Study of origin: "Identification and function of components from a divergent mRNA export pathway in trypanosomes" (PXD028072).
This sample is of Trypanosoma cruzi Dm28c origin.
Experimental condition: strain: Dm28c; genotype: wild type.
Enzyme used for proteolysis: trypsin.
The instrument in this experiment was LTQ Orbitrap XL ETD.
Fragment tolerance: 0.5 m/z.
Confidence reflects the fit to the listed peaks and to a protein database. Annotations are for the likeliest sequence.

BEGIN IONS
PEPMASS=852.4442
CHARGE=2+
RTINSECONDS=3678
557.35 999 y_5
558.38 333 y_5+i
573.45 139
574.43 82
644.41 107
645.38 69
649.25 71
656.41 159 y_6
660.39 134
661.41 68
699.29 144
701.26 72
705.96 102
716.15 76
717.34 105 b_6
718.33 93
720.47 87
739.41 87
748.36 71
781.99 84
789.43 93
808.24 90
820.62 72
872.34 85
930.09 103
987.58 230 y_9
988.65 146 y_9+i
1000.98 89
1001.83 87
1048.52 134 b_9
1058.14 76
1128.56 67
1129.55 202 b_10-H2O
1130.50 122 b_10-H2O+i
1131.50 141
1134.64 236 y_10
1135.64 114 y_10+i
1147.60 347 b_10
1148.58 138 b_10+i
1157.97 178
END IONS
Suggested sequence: VEVELFDDTVPITAR - fairly confident, 90%
Modifications: none
Calculated monoisotopic mass: 1702.8778 Da
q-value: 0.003